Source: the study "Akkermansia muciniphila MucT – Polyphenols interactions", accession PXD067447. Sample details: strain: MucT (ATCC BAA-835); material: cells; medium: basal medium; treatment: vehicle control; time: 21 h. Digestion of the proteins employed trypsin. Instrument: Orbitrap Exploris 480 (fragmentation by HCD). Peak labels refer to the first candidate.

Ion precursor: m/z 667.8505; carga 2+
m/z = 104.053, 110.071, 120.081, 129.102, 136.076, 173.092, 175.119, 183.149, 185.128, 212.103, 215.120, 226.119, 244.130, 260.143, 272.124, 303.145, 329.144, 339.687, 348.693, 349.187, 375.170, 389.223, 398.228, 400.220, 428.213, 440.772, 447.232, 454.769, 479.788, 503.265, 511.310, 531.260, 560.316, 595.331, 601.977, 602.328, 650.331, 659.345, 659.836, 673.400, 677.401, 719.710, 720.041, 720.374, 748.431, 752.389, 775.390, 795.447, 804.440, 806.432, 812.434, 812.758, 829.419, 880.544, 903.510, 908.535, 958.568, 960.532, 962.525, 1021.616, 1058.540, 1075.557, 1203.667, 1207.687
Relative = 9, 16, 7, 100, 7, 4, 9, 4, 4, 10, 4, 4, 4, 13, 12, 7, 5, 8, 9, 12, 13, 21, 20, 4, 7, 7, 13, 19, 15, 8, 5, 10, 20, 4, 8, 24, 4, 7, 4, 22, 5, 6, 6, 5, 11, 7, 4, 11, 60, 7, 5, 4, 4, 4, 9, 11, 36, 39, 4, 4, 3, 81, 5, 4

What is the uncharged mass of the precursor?
1333.686 Da, i.e. (m/z − 1.00728) × 2.

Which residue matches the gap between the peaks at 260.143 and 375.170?
Delta = 115.027; match: aspartate (D) (residue mass 115.027).

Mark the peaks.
{"y10": 1075.557, "y7": 804.440, "y9": 960.532, "y11^2+": 602.328, "y6": 673.400, "y5": 560.316, "b2": 260.143, "b3": 375.170, "y4": 447.232, "internal-DGV": 272.124, "b5": 531.260, "y1": 175.119, "y8": 903.510, "imm M": 104.053, "a5": 503.265, "b7": 775.390, "internal-KD": 244.130, "internal-KDGV": 400.220, "y10-NH3": 1058.540}

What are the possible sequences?
MKDGVMIINTGR
Est. probability: 99%

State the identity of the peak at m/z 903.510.
m/z 903.510: y8, the last 8 residues (VMIINTGR), charge 1+.